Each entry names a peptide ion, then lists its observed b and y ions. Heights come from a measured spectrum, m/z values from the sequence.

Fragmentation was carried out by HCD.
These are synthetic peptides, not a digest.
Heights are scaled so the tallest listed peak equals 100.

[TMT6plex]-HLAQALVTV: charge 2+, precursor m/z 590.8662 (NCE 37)
118.086 ... 2 [y1]
219.134 ... 18 [y2]
340.208 ... 100 [b4++]
367.229 ... 11 [b1]
375.727 ... 91 [b5++]
432.269 ... 4 [b6++]
480.313 ... 8 [b2]
551.350 ... 16 [b3]
679.409 ... 13 [b4]
750.446 ... 29 [b5]
863.530 ... 14 [b6]
962.598 ... 2 [b7]

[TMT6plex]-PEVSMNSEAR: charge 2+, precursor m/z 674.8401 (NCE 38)
175.119 ... 66 [y1]
246.156 ... 100 [y2]
375.199 ... 6 [y3]
456.266 ... 50 [b2]
462.231 ... 6 [y4]
555.334 ... 29 [b3]
576.274 ... 5 [y5]
642.366 ... 42 [b4]
707.314 ... 7 [y6]
773.406 ... 23 [b5]
794.346 ... 22 [y7]
887.449 ... 23 [b6]
893.415 ... 26 [y8]
974.481 ... 12 [b7]
1022.457 ... 11 [y9]
1103.524 ... 26 [b8]

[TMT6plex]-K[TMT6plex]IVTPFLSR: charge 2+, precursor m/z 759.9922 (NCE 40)
175.119 ... 100 [y1]
262.151 ... 20 [y2]
375.235 ... 11 [y3]
450.818 ... 95 [b4++]
499.344 ... 11 [b5++]
522.303 ... 5 [y4]
572.878 ... 76 [b6++]
587.428 ... 99 [b1]
619.356 ... 68 [y5]
629.420 ... 22 [b7++]
672.936 ... 11 [b8++]
700.512 ... 54 [b2]
720.404 ... 21 [y6]
799.581 ... 53 [b3]
819.472 ... 29 [y7]
900.628 ... 53 [b4]
932.556 ... 45 [y8]
1144.749 ... 23 [b6]
1257.833 ... 10 [b7]

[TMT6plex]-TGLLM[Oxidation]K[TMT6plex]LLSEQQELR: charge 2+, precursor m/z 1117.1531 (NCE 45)
175.119 ... 72 [y1]
288.203 ... 71 [y2]
331.218 ... 35 [b1]
388.239 ... 97 [b2]
417.246 ... 7 [y3]
501.323 ... 100 [b3]
545.304 ... 11 [y4]
614.407 ... 55 [b4]
673.363 ... 41 [y5]
736.935 ... 6 [y10++]
802.405 ... 20 [y6]
889.437 ... 21 [y7]
1002.521 ... 21 [y8]
1115.605 ... 18 [y9]
1472.863 ... 9 [y10]

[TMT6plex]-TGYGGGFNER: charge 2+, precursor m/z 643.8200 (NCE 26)
175.119 ... 100 [y1]
331.218 ... 41 [b1]
388.239 ... 15 [b2]
418.204 ... 10 [y3]
551.303 ... 39 [b3]
665.346 ... 19 [b5]
679.316 ... 6 [y6]
722.367 ... 38 [b6]
736.337 ... 28 [y7]
869.435 ... 42 [b7]
899.401 ... 14 [y8]
956.422 ... 66 [y9]
983.478 ... 32 [b8]
1112.521 ... 99 [b9]

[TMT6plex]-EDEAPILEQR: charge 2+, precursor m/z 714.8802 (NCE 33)
175.119 ... 47 [y1]
303.178 ... 100 [y2]
359.213 ... 27 [b1]
432.220 ... 5 [y3]
474.240 ... 68 [b2]
545.304 ... 5 [y4]
603.282 ... 50 [b3]
674.319 ... 82 [b4]
755.441 ... 31 [y6]
771.372 ... 15 [b5]
826.478 ... 43 [y7]
884.456 ... 73 [b6]
955.521 ... 61 [y8]
997.540 ... 48 [b7]
1070.548 ... 35 [y9]
1126.583 ... 65 [b8]
1254.641 ... 20 [b9]

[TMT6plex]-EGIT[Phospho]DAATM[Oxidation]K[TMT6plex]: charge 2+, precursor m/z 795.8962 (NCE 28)
359.213 ... 66 [b1]
376.276 ... 42 [y1]
416.234 ... 22 [b2]
523.311 ... 15 [y2]
529.318 ... 61 [b3]
624.359 ... 27 [y3]
695.396 ... 24 [y4]
710.332 ... 16 [b4]
766.433 ... 100 [y5]
825.359 ... 65 [b5]
881.460 ... 77 [y6]
896.396 ... 15 [b6]
967.434 ... 14 [b7]
1062.474 ... 5 [y7]
1232.579 ... 8 [y9]

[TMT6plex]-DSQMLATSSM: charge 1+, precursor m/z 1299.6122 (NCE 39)
150.058 ... 1 [y1]
237.090 ... 2 [y2]
345.197 ... 38 [b1]
432.229 ... 35 [b2]
560.288 ... 100 [b3]
691.328 ... 54 [b4]
804.412 ... 21 [b5]
875.449 ... 8 [b6]
976.497 ... 1 [b7]

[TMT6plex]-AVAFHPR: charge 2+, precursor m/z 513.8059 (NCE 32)
175.119 ... 47 [y1]
272.172 ... 61 [y2]
301.207 ... 39 [b1]
378.224 ... 40 [b5++]
400.276 ... 48 [b2]
471.313 ... 29 [b3]
618.381 ... 100 [b4]
627.336 ... 31 [y5]
726.405 ... 36 [y6]
755.440 ... 82 [b5]
852.493 ... 12 [b6]

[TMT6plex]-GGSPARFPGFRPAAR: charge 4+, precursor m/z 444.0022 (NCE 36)
175.119 ... 40 [y1]
207.627 ... 17 [y4++]
246.156 ... 5 [y2]
285.677 ... 1 [y5++]
287.192 ... 3 [b1]
291.168 ... 6 [y8+++]
317.193 ... 14 [y3]
344.213 ... 12 [b2]
359.211 ... 5 [y6++]
378.222 ... 36 [b6++]
387.722 ... 9 [y7++]
392.225 ... 2 [y10+++]
414.246 ... 100 [y4]
415.904 ... 1 [y11+++]
431.245 ... 81 [b3]
436.248 ... 62 [y8++]
448.255 ... 5 [y12+++]
451.756 ... 17 [b7++]
453.921 ... 18 [b11+++]
477.265 ... 2 [y13+++]
486.272 ... 3 [b12+++]
496.272 ... 5 [y14+++]
500.282 ... 2 [b8++]
509.783 ... 33 [y9++]
509.951 ... 11 [b13+++]
528.298 ... 4 [b4]
528.793 ... 54 [b9++]
533.630 ... 11 [b14+++]
587.833 ... 3 [y10++]
599.335 ... 14 [b5]
602.327 ... 20 [b10++]
671.878 ... 13 [y12++]
715.394 ... 6 [y13++]
728.904 ... 1 [b12++]
764.423 ... 2 [b13++]
871.490 ... 3 [y8]
1056.579 ... 2 [b9]

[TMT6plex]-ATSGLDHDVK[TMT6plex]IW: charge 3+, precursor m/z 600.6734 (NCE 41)
205.097 ... 2 [y1]
301.207 ... 10 [b1]
402.255 ... 8 [b2]
456.243 ... 14 [b7++]
489.287 ... 13 [b3]
513.756 ... 59 [b8++]
546.308 ... 46 [b4]
563.291 ... 4 [b9++]
659.393 ... 22 [b5]
675.439 ... 22 [y3]
774.419 ... 100 [b6]
889.534 ... 19 [y5]
1026.505 ... 5 [b8]
1141.620 ... 1 [y7]

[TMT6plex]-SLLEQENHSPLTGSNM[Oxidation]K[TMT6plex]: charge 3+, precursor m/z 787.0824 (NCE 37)
317.202 ... 22 [b1]
319.181 ... 1 [y3++]
376.276 ... 29 [y1]
430.286 ... 43 [b2]
441.731 ... 2 [y6++]
498.273 ... 1 [y7++]
523.311 ... 7 [y2]
543.370 ... 61 [b3]
546.800 ... 5 [y8++]
590.316 ... 2 [y9++]
590.812 ... 41 [b8++]
634.328 ... 39 [b9++]
637.354 ... 6 [y3]
658.845 ... 2 [y10++]
672.413 ... 78 [b4]
682.854 ... 8 [b10++]
715.867 ... 1 [y11++]
724.386 ... 5 [y4]
739.396 ... 5 [b11++]
800.472 ... 53 [b5]
882.455 ... 17 [y6]
929.514 ... 71 [b6]
995.539 ... 4 [y7]
1043.557 ... 100 [b7]
1092.592 ... 25 [y8]
1179.624 ... 6 [y9]
1180.616 ... 10 [b8]
1267.648 ... 5 [b9]

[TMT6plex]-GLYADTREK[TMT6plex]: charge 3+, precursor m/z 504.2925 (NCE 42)
287.192 ... 11 [b1]
331.213 ... 3 [y3++]
376.276 ... 23 [y1]
381.737 ... 100 [y4++]
400.276 ... 20 [b2]
503.780 ... 1 [b7++]
505.318 ... 20 [y2]
556.301 ... 1 [y7++]
563.339 ... 17 [b3]
612.843 ... 1 [y8++]
634.376 ... 8 [b4]
749.403 ... 35 [b5]
850.451 ... 2 [b6]

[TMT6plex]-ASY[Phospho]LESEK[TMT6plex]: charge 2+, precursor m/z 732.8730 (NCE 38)
301.207 ... 60 [b1]
376.276 ... 100 [y1]
388.239 ... 22 [b2]
505.318 ... 26 [y2]
592.350 ... 50 [y3]
631.269 ... 18 [b3]
721.393 ... 25 [y4]
744.353 ... 14 [b4]
834.477 ... 19 [y5]
873.396 ... 29 [b5]
960.428 ... 8 [b6]
1077.507 ... 9 [y6]
1089.470 ... 21 [b7]
1164.539 ... 21 [y7]